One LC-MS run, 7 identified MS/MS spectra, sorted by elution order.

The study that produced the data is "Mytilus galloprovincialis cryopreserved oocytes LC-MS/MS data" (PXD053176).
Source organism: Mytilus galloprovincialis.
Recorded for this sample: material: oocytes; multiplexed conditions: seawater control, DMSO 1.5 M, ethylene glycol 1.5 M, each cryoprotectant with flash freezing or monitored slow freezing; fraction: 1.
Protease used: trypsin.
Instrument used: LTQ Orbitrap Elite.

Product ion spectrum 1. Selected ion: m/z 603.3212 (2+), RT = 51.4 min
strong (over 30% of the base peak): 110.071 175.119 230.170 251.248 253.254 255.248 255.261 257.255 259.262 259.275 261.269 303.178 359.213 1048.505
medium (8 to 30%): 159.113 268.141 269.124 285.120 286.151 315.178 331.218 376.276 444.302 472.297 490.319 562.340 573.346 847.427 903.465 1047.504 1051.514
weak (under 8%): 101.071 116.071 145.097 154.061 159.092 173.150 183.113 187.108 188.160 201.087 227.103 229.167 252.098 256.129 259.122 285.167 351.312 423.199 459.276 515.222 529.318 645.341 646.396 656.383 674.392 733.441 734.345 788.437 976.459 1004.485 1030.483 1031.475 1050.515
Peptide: [TMT6plex]-EITTNDQR
ID confidence: confident, 99%
Calculated monoisotopic mass: 1204.6251 Da
What each peak is: {"y2": 303.18, "cleaved tag": 230.17, "b1": 359.21, "y1": 175.12, "a1": 331.22, "b2": 472.30, "b3": 573.35, "y2-NH3": 286.15, "b6": 903.47, "y7": 847.43, "a2": 444.30, "b4": 674.39, "y2-H2O": 285.17, "b5": 788.44, "y6": 734.35, "b4-H2O": 656.38, "imm Q": 101.07, "y4-NH3": 515.22, "a4": 646.40}

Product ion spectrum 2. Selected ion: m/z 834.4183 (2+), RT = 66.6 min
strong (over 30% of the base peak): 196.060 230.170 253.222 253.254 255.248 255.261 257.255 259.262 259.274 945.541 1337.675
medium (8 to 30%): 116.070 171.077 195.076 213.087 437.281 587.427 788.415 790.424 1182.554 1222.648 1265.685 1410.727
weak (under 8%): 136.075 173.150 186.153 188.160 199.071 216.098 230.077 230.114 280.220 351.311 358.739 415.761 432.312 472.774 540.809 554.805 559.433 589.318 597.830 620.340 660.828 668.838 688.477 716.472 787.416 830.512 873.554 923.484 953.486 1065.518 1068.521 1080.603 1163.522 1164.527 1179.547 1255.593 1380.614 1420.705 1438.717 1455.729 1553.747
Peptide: [TMT6plex]-K[TMT6plex]ENDYNDTNP
ID confidence: confident, 99%
Calculated monoisotopic mass: 1666.8204 Da
What each peak is: {"b4": 945.54, "b7": 1337.68, "cleaved tag": 230.17, "b6": 1222.65, "y1": 116.07, "y2-NH3": 213.09, "b1": 587.43, "a8": 1410.73, "b7-NH3++": 660.83, "b5++": 554.81, "b8": 1438.72, "b3": 830.51, "b8-H2O": 1420.71, "a1": 559.43, "imm Y": 136.08, "y2": 230.11, "a2": 688.48, "b2": 716.47}

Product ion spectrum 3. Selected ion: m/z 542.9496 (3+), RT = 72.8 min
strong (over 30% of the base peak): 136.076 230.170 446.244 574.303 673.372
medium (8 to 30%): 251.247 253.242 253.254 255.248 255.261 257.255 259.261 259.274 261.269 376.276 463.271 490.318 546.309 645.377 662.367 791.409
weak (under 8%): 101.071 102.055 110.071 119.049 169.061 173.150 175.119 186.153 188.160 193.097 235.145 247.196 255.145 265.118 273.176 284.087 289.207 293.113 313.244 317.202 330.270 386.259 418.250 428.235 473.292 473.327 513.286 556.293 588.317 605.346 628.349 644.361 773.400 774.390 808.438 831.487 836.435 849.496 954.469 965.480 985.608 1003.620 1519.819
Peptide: [TMT6plex]-SEQVYEGDNK[TMT6plex]
ID confidence: confident, 99%
Calculated monoisotopic mass: 1625.8303 Da
What each peak is: {"b3": 574.30, "imm Y": 136.08, "cleaved tag": 230.17, "b4": 673.37, "b2": 446.24, "a3": 546.31, "y4": 662.37, "a4": 645.38, "y2": 490.32, "y1": 376.28, "y5": 791.41, "b1": 317.20, "a2": 418.25, "b5": 836.44, "y3": 605.35, "imm E": 102.06, "y5-H2O": 773.40, "y2-NH3": 473.29, "internal YE-CO": 265.12, "y6": 954.47, "imm Q": 101.07, "internal YE": 293.11, "y5-NH3": 774.39, "a1": 289.21, "a5": 808.44, "b3-H2O": 556.29, "b2-H2O": 428.24, "y4-H2O": 644.36, "y3-NH3": 588.32, "b6": 965.48}

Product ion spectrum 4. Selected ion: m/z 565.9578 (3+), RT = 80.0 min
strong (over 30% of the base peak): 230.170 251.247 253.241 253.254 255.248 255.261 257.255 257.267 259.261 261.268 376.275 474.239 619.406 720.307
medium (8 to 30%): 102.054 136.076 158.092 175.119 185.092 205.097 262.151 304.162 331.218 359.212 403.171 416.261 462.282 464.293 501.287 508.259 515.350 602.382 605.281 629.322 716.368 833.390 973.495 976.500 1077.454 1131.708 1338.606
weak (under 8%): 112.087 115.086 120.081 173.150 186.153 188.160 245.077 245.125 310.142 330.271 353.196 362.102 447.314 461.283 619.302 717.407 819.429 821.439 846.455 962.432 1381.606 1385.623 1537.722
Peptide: [TMT6plex]-EDMDLEDSRK[TMT6plex]
ID confidence: confident, 99%
Calculated monoisotopic mass: 1694.8551 Da
What each peak is: {"cleaved tag": 230.17, "b4": 720.31, "y1": 376.28, "b2": 474.24, "y3": 619.41, "b7": 1077.45, "b1": 359.21, "b5": 833.39, "a1": 331.22, "imm E": 102.05, "y2-NH3": 515.35, "b3": 605.28, "y3-NH3": 602.38, "y4-NH3": 717.41, "b6": 962.43, "imm R-NH3": 112.09, "internal DMD": 362.10, "y5-NH3": 846.46}

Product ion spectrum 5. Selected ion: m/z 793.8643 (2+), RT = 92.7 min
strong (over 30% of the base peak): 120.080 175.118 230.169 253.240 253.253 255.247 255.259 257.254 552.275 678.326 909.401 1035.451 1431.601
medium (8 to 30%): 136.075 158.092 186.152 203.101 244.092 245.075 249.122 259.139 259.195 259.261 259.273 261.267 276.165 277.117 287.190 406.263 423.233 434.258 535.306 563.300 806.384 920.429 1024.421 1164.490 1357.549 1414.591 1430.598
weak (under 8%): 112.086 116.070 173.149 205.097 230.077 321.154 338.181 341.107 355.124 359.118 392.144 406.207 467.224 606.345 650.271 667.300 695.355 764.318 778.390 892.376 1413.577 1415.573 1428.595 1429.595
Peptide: [TMT6plex]-GFEDQNDEFTR
ID confidence: confident, 99%
Calculated monoisotopic mass: 1585.7212 Da
What each peak is: {"b4": 678.33, "y1": 175.12, "y4": 552.28, "imm F": 120.08, "cleaved tag": 230.17, "y7": 909.40, "b7": 1035.45, "b3": 563.30, "b1": 287.19, "b5": 806.38, "b2": 434.26, "y3": 423.23, "a2": 406.26, "y2-NH3": 259.14, "y1-NH3": 158.09, "b8": 1164.49, "internal FT": 249.12, "y8": 1024.42, "y2": 276.17, "a3": 535.31, "internal FE": 277.12, "a1": 259.20, "internal ED": 245.08, "internal DQ": 244.09, "b6": 920.43, "a5": 778.39, "internal ND": 230.08, "y6-NH3": 764.32, "internal NDE-H2O": 341.11, "imm R-NH3": 112.09, "y7-NH3": 892.38, "internal NDE": 359.12, "y5": 667.30, "y5-NH3": 650.27, "internal FED": 392.14, "y3-NH3": 406.21}

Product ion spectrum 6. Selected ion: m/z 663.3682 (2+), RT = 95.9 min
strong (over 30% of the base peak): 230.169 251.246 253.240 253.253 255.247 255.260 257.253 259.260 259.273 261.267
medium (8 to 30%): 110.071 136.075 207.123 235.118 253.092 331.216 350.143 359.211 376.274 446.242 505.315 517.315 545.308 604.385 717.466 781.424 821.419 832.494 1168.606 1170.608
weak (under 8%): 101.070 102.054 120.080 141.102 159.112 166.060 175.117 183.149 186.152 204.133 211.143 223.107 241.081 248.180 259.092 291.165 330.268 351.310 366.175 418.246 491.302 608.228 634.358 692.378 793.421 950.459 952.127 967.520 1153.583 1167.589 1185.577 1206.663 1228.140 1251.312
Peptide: [TMT6plex]-ESVFEEK[TMT6plex]
ID confidence: confident, 98%
Calculated monoisotopic mass: 1324.7280 Da
What each peak is: {"cleaved tag": 230.17, "y1": 376.27, "b2": 446.24, "b1": 359.21, "a3": 517.32, "a1": 331.22, "y4": 781.42, "b3": 545.31, "b5": 821.42, "y2": 505.32, "y3": 634.36, "b4": 692.38, "imm F": 120.08, "b6": 950.46, "a5": 793.42, "imm E": 102.05, "a2": 418.25, "y6": 967.52}

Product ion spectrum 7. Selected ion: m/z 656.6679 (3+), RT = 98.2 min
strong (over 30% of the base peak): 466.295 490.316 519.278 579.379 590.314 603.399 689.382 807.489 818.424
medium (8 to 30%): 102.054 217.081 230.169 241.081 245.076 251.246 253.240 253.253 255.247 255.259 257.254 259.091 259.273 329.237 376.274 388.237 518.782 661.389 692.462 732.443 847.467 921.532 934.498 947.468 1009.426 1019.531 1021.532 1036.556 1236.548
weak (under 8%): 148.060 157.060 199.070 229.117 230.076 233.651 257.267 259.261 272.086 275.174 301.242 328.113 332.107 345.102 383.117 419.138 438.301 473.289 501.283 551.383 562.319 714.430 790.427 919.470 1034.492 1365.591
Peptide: [TMT6plex]-SAMAVEESSDEINK[TMT6plex]
ID confidence: confident, 99%
Calculated monoisotopic mass: 1966.9923 Da
What each peak is: {"b4": 590.31, "y2": 490.32, "b5": 689.38, "b6": 818.42, "b3": 519.28, "y3": 603.40, "cleaved tag": 230.17, "imm E": 102.05, "internal EE": 259.09, "b7": 947.47, "y1": 376.27, "y4": 732.44, "y5": 847.47, "internal DE": 245.08, "y7": 1021.53, "b10": 1236.55, "internal ES": 217.08, "b2": 388.24, "internal EE-H2O": 241.08, "a5": 661.39, "y6": 934.50, "a4": 562.32, "internal SDE": 332.11, "b11": 1365.59, "y2-NH3": 473.29, "a6": 790.43, "internal VE": 229.12, "b8": 1034.49, "internal ES-H2O": 199.07, "a7": 919.47, "y4-H2O": 714.43, "internal ESSD": 419.14}